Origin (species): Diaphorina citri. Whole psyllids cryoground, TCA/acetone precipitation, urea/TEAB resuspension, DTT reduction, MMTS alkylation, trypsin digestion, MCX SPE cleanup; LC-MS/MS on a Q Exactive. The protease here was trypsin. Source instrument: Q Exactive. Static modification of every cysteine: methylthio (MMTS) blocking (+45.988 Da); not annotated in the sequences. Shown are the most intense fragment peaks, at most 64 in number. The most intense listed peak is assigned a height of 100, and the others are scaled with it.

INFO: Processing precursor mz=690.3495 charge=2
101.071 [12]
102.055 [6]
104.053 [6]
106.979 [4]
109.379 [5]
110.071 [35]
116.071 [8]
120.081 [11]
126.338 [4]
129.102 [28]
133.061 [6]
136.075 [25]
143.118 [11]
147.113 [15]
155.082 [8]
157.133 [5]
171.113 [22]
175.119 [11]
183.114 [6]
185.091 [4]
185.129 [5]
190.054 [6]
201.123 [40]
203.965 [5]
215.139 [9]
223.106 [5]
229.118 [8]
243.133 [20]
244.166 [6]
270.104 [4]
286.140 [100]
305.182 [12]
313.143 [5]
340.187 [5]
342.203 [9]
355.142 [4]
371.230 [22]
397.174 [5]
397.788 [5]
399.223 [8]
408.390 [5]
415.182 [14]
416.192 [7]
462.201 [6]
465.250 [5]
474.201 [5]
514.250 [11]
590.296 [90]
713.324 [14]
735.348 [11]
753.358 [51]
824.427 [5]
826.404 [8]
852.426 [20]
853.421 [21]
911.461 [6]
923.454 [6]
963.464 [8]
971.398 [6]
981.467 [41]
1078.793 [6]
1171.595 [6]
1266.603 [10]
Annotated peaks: 147.113 y1 +K | 305.182 y3 +SA | 590.296 y6 +PGM | 753.358 y7 +Y | 852.426 y8 +V | 981.467 y9 +E | 1266.603 y12 +GDI | 171.113 b2 +IG | 286.140 b3 +D | 399.223 b4 +I | 129.102 y1-18 | 201.123 y2-17 | 735.348 y7-18 | 963.464 y9-18 | 143.118 a2 | 371.230 a4 | 155.082 int. PG | 215.139 int. IE-28 | 229.118 int. DI | 243.133 int. IE | 342.203 int. IEV | 415.182 int. GDIE | 102.055 imm. E | 104.053 imm. M | 136.075 imm. Y
Sequence: IGDIEVYPGMSAK, probability 99%
Modified residues: none | Elemental formula: C61H98N14O20S | Monoisotopic mass: 1378.6803 Da | Precursor error: +3.0 ppm | Bonds covered: 9 of 12 | Source protein: LOW QUALITY PROTEIN: obscurin-like (LOC103507575, A0A3Q0IPJ2)